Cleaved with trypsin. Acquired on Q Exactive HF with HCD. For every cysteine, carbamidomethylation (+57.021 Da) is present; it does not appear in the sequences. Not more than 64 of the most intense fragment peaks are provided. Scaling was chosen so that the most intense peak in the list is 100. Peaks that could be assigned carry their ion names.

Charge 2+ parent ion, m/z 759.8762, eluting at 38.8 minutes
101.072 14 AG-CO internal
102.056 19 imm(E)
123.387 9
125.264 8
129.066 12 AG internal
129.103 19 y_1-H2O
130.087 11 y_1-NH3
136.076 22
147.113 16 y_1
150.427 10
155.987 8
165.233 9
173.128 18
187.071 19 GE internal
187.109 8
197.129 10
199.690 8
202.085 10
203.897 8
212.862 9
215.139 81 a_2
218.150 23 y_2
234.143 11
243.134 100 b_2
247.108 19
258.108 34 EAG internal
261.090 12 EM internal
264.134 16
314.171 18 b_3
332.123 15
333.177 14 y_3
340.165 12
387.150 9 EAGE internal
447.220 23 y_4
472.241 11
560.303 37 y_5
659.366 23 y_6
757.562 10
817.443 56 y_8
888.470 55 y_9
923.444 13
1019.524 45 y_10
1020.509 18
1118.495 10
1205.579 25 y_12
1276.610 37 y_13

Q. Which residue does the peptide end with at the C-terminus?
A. Lysine (K)

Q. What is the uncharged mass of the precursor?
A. Subtract 1.00728 from the m/z and multiply the result by 2: 1517.738 Da.

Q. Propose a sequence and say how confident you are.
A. IEAGEMAGTVLNDAK (prob. 0.99)

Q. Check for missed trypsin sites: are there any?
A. No missed cleavages.

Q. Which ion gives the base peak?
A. Peak m/z 243.134 -> b_2: the first 2 residues (IE), charge 1+.

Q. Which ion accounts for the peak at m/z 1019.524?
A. For m/z 1019.524, the assignment is y_10: the last 10 residues (MAGTVLNDAK), charge 1+.